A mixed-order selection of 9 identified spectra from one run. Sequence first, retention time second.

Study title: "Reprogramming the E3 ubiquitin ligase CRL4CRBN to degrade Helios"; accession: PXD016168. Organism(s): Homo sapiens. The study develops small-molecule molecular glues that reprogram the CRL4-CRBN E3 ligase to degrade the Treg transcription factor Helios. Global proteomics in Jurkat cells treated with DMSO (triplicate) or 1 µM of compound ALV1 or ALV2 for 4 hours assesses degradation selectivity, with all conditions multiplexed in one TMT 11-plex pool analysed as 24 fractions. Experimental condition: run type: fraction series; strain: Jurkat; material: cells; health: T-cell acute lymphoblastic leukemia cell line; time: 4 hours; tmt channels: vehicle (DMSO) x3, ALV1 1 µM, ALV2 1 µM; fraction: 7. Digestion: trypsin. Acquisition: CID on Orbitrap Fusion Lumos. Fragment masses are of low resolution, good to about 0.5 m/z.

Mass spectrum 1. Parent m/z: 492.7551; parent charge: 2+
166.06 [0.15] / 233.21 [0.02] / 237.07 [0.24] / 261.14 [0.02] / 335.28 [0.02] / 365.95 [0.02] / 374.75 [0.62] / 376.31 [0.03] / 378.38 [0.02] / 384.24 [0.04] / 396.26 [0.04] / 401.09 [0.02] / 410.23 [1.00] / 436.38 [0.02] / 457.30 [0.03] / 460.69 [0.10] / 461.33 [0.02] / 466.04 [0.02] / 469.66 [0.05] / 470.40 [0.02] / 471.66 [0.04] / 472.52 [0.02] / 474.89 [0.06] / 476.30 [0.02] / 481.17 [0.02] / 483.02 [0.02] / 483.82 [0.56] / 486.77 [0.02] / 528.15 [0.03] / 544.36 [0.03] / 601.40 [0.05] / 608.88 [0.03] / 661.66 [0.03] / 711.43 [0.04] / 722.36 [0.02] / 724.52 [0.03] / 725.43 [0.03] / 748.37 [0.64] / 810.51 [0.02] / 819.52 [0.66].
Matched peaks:
* 819.52 = b_6
* 748.37 = b_5
* 483.82 = precursor-H2O 2+
* 237.07 = y_2
* 166.06 = y_1
* 601.40 = b_4
* 384.24 = y_3
* 528.15 = y_5
* 457.30 = b_2
* 544.36 = b_3
Proposed peptide: (+229.16)-LNSGM(+15.99)AF
ID confidence: very high
Recorded at 73.1 min

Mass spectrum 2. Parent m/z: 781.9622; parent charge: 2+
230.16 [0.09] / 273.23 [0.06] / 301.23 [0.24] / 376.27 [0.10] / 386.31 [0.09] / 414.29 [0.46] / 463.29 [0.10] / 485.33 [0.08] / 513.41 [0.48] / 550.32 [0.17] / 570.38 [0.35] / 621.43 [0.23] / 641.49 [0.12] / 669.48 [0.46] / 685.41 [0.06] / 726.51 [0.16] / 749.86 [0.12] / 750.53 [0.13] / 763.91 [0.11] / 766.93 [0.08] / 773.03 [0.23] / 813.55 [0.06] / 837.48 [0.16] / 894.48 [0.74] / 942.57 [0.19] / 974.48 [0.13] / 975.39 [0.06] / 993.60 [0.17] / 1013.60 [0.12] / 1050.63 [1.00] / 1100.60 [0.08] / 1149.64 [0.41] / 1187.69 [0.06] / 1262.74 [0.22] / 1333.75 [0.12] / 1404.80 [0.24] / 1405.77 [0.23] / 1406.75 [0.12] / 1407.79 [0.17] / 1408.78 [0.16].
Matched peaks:
* 1050.63 = y_9
* 894.48 = y_7
* 513.41 = b_3
* 669.48 = b_5
* 414.29 = b_2
* 1149.64 = y_10
* 570.38 = b_4
* 301.23 = b_1
* 621.43 = y_4
* 773.03 = precursor-H2O 2+
* 1262.74 = y_11
* 942.57 = b_8
* 993.60 = y_8
* 550.32 = y_3
* 726.51 = b_6
* 837.48 = y_6
* 750.53 = y_5
* 1013.60 = b_9
* 641.49 = a_5
* 376.27 = y_1
* 463.29 = y_2
* 386.31 = a_2
* 485.33 = a_3
* 1100.60 = b_10
* 273.23 = a_1
* 813.55 = b_7
* 1187.69 = b_11
Proposed peptide: (+229.16)-ALVGVGSEASSK(+229.16)
ID confidence: very high
Recorded at 60.8 min

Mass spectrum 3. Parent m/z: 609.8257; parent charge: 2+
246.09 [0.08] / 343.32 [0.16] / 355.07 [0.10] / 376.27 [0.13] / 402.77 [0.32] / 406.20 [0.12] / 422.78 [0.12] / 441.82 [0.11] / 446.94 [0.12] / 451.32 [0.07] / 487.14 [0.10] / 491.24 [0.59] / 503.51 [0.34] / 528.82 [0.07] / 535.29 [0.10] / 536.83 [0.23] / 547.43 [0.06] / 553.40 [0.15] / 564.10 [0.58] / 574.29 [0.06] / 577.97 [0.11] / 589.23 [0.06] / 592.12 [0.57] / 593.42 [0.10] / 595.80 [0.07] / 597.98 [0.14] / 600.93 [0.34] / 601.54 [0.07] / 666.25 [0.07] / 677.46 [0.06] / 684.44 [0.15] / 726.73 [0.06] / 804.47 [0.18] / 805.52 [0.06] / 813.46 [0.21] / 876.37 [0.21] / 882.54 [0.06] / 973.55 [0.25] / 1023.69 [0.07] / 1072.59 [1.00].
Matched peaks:
* 1072.59 = b_7
* 600.93 = precursor-H2O 2+
* 973.55 = b_6
* 813.46 = b_5
* 876.37 = y_7
* 343.32 = b_1
* 553.40 = b_3
* 684.44 = b_4
* 406.20 = y_3
* 535.29 = y_4
* 246.09 = y_2
* 666.25 = y_5
Proposed peptide: (+229.16)-LPLMEC(+57.02)VQ
ID confidence: very high
Recorded at 160.0 min

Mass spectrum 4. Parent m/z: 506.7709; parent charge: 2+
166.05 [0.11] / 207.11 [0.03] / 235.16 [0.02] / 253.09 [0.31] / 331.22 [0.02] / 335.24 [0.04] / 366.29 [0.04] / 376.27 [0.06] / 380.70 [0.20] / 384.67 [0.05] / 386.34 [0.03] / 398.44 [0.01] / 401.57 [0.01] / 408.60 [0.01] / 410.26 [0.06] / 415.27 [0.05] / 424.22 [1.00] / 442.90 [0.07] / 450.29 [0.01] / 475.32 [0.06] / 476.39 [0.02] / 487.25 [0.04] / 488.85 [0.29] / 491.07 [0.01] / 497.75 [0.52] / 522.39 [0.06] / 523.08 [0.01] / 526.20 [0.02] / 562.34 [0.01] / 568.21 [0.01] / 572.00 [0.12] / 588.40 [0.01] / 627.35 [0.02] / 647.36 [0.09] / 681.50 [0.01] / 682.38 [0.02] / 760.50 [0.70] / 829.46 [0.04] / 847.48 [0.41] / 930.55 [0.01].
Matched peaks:
* 760.50 = b_5
* 497.75 = precursor-H2O 2+
* 847.48 = b_6
* 253.09 = y_2
* 166.05 = y_1
* 647.36 = b_4
* 366.29 = y_3
* 487.25 = b_3
* 829.46 = b_6-H2O
* 386.34 = b_2
* 235.16 = y_2-H2O
* 526.20 = y_4
Proposed peptide: (+229.16)-GVTC(+57.02)LSF
ID confidence: very high
Recorded at 128.1 min

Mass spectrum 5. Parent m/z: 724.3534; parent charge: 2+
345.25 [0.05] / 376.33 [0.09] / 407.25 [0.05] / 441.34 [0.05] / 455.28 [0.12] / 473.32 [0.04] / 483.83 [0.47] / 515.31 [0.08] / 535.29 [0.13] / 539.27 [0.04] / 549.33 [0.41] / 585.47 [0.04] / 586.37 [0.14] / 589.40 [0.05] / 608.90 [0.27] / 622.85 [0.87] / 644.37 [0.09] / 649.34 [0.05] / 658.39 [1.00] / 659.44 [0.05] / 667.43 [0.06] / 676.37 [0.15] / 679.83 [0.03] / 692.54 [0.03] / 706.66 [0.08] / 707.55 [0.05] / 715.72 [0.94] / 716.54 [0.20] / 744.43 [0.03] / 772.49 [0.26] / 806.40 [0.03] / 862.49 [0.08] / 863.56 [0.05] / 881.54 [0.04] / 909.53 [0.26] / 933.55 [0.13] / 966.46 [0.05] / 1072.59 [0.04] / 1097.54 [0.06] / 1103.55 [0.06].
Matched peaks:
* 658.39 = b_10 2+
* 715.72 = precursor-H2O 2+
* 622.85 = b_9 2+
* 483.83 = b_7 2+
* 549.33 = b_8 2+
* 772.49 = b_5
* 909.53 = b_6
* 676.37 = y_6
* 586.37 = b_4
* 455.28 = b_3-H2O
* 862.49 = y_7
* 1097.54 = b_8
* 1103.55 = y_10
* 345.25 = b_1
* 863.56 = y_7 iso1
* 966.46 = b_7
* 539.27 = y_5
* 473.32 = b_3
* 881.54 = a_6
* 744.43 = a_5
Proposed peptide: (+229.16)-DAGLWHGMFAN
ID confidence: very high
Recorded at 134.2 min

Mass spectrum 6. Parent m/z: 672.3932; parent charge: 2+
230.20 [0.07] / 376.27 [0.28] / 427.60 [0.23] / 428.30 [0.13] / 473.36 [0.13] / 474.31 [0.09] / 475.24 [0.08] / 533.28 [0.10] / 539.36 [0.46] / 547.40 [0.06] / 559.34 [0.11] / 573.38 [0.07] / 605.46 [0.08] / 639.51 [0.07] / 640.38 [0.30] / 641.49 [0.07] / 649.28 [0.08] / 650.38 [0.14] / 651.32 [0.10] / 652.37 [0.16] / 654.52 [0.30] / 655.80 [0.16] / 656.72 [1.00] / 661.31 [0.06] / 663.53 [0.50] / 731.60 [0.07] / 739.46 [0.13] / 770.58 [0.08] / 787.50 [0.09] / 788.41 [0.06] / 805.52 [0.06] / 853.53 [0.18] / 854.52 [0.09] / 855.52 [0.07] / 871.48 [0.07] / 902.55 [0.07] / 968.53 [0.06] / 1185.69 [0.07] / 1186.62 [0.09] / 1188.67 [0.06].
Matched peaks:
* 663.53 = precursor-H2O 2+
* 539.36 = y_2
* 376.27 = y_1
* 427.60 = y_5 2+
* 853.53 = y_5
* 652.37 = y_3
* 739.46 = y_4
* 473.36 = b_4-H2O
* 559.34 = y_7 2+
* 854.52 = y_5 iso1
* 787.50 = b_7-H2O
* 605.46 = b_5
* 968.53 = b_8
* 805.52 = b_7
Proposed peptide: LLTYNSLYK(+229.16)
ID confidence: very high
Recorded at 91.2 min

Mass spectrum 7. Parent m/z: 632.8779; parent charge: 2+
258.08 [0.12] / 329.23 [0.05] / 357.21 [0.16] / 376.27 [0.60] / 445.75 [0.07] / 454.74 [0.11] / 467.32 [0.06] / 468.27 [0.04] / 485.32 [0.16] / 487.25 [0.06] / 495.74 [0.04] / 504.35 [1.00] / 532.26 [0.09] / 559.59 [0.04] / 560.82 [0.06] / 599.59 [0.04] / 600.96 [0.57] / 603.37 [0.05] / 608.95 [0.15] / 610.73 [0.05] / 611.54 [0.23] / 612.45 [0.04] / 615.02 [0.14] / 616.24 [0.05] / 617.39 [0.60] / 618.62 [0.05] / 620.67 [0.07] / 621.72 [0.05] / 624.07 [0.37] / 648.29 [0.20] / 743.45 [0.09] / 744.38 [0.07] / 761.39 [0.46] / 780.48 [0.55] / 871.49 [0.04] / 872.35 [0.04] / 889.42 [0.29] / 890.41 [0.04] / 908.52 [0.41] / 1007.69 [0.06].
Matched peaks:
* 504.35 = y_2
* 376.27 = y_1
* 617.39 = y_3
* 780.48 = y_4
* 761.39 = b_7
* 908.52 = y_5
* 624.07 = precursor-H2O 2+
* 889.42 = b_8
* 648.29 = b_6
* 485.32 = b_5
* 357.21 = b_4
* 258.08 = b_3
* 454.74 = y_5 2+
* 743.45 = b_7-H2O
* 487.25 = y_2-NH3
* 560.82 = y_7 2+
* 467.32 = b_5-H2O
* 1007.69 = y_6
* 329.23 = a_4
* 871.49 = b_8-H2O
* 890.41 = b_8 iso1
Proposed peptide: SGIVQYLQK(+229.16)
ID confidence: very high
Recorded at 88.2 min

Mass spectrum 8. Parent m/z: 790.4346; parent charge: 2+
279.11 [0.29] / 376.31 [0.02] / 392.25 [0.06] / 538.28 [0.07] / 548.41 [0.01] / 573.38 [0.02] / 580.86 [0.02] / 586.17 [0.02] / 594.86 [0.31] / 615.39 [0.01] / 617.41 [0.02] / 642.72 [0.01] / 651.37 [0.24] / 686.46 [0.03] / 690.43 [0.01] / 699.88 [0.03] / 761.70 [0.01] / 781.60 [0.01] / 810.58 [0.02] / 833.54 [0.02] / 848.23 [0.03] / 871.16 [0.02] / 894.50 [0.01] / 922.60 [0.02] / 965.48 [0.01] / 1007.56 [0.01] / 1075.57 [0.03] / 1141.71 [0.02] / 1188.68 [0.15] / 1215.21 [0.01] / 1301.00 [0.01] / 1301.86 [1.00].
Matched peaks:
* 1301.86 = b_9
* 279.11 = y_2
* 1188.68 = b_8
* 392.25 = y_3
* 1075.57 = b_7
* 686.46 = b_4
* 573.38 = b_3
* 833.54 = b_5
Proposed peptide: (+229.16)-ETIIM(+15.99)NQILPY
ID confidence: very high
Recorded at 175.0 min

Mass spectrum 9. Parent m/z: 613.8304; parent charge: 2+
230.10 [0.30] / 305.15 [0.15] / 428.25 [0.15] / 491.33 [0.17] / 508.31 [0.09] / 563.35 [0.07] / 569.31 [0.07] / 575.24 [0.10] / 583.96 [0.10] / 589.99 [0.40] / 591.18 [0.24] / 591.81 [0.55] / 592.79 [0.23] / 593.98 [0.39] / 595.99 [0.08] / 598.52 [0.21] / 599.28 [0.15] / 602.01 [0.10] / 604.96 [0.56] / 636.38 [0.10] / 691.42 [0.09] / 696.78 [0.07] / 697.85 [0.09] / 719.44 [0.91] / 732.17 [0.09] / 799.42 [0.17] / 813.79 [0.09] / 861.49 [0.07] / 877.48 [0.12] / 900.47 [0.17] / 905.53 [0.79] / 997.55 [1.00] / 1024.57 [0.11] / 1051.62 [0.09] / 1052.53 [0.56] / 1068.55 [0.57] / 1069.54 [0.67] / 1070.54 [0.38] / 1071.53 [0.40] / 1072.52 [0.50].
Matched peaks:
* 719.44 = b_4
* 905.53 = b_5
* 604.96 = precursor-H2O 2+
* 1052.53 = b_6
* 799.42 = y_5
* 900.47 = y_6
* 491.33 = y_3-NH3
* 305.15 = y_2-NH3
* 428.25 = b_2
* 877.48 = a_5
* 1024.57 = a_6
* 636.38 = y_4
* 691.42 = a_4
* 508.31 = y_3
* 563.35 = a_3
Proposed peptide: (+229.16)-PTYQWFR
ID confidence: very high
Recorded at 104.1 min